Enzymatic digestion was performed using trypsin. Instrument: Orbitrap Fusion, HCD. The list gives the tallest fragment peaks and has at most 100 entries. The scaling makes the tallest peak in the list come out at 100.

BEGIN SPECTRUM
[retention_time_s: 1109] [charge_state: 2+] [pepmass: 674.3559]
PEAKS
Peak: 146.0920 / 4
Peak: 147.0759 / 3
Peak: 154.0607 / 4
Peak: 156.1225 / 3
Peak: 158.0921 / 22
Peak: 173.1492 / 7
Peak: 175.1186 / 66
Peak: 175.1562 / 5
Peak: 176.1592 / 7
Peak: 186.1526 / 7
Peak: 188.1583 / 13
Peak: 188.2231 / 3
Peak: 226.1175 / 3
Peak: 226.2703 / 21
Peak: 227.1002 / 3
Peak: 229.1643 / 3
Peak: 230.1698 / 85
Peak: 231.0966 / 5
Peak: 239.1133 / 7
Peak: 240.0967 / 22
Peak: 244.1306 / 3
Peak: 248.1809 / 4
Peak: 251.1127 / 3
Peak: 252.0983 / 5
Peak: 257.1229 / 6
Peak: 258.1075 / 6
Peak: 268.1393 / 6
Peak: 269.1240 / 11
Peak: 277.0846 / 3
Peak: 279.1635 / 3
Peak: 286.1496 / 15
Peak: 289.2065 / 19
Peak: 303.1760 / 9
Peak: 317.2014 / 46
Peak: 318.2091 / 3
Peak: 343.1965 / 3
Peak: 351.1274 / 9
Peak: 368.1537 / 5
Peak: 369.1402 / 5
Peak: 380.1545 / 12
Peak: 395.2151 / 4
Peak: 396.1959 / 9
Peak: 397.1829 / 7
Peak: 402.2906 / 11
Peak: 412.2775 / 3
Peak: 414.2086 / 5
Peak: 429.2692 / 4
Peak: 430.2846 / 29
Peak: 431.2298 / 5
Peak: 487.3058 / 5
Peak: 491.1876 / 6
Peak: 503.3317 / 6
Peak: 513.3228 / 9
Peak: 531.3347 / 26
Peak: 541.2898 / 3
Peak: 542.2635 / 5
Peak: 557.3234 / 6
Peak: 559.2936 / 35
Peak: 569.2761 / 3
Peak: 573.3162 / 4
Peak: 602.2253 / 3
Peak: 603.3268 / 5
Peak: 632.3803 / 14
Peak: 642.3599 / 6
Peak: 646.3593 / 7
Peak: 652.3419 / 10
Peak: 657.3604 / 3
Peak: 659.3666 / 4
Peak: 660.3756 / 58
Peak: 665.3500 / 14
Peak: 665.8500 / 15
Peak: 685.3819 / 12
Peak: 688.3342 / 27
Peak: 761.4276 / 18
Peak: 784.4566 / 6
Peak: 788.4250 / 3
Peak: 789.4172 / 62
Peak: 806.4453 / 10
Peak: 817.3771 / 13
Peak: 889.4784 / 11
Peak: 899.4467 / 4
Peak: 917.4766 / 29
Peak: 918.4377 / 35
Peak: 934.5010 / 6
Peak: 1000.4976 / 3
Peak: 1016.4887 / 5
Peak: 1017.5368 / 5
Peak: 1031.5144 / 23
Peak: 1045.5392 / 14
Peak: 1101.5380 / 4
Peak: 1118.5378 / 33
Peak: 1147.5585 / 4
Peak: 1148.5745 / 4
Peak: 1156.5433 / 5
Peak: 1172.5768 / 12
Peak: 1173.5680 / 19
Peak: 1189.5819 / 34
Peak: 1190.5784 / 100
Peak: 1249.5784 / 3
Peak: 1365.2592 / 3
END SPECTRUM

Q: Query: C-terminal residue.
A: That is arginine (R).

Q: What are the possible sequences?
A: [TMT6plex]-SLTEEQQQR
How sure: 0.99
Runners-up: nothing close

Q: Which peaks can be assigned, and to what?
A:
ion	m/z
y1-NH3	158.0921
y1	175.1186
tag ion	230.1698
int(TE)	231.0966
int(EQ-H2O)	240.0967
int(QQ)	257.1229
int(EQ)	258.1075
y2-NH3	286.1496
a1	289.2065
y2	303.1760
b1	317.2014
a2	402.2906
b2-H2O	412.2775
y3-NH3	414.2086
b2	430.2846
y3	431.2298
a3	503.3317
b3-H2O	513.3228
b3	531.3347
y4-NH3	542.2635
y4	559.2936
a4	632.3803
b4-H2O	642.3599
b4	660.3756
parent-H2O²⁺	665.3500
parent-NH3²⁺	665.8500
y5	688.3342
a5	761.4276
b5	789.4172
y6	817.3771
a6	889.4784
b6	917.4766
a7	1017.5368
y8	1031.5144
b7	1045.5392

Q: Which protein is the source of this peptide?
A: TIMELESS-interacting protein (TIPIN, Q9BVW5), residues 194 to 202.

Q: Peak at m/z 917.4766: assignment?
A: For m/z 917.4766, the assignment is b6: the first 6 residues (SLTEEQ), charge 1+.